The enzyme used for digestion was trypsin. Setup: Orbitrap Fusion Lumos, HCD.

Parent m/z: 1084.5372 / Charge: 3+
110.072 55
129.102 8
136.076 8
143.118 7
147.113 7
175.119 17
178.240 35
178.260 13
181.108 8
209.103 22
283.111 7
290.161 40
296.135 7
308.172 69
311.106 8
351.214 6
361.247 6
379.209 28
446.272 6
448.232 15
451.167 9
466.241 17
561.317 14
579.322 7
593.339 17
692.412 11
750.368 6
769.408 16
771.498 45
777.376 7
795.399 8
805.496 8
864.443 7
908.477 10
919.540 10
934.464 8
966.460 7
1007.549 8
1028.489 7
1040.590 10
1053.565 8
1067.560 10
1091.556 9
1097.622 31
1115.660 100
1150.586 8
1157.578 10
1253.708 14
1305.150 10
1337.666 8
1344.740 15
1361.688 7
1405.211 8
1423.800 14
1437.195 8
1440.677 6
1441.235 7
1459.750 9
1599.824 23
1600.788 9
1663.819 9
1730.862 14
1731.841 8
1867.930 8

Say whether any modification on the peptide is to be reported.
Yes, it carries oxidation on M17.

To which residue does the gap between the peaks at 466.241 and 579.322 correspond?
For a gap of 113.081, the match is leucine or isoleucine (L/I), with residue mass 113.084.

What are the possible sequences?
GIHASISELVNQAHMGM[Oxidation]DNDPVNLVFSAIR (highly likely); else GIHASISELVNQAHM[Oxidation]GMDNDPVNLVFSAIR (less likely)

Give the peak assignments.
mz,ion
175.119,y1 +R
446.272,y4 +SAI
593.339,y5 +F
692.412,y6 +V
805.496,y7 +L
919.540,y8 +N
1115.660,y10 +PV
1344.740,y12 +ND
1459.750,y13 +D
1663.819,y15 +GM[Oxidation]
966.460,y17++ +HM
1437.195,y26++
308.172,b3 +GIH
379.209,b4 +A
466.241,b5 +S
579.322,b6 +I
290.161,b6++
795.399,b8 +SE
908.477,b9 +L
1007.549,b10 +V
1599.824,y15-CH4SO
1730.862,y16-CH4SO
934.464,y17-CH4SO++
1405.211,y26-CH4SO++
448.232,b5-H2O
561.317,b6-H2O
777.376,b8-H2O
143.118,a2
351.214,a4
181.108,internal HA-CO
209.103,internal HA
296.135,internal HAS
110.072,imm(H)

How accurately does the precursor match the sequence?
The theoretical m/z is 1084.5360, which gives an error of +1.1 ppm.

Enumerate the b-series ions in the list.
b3, b4, b5, b6, b8, b9 and b10.

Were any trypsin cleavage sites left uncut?
No missed sites.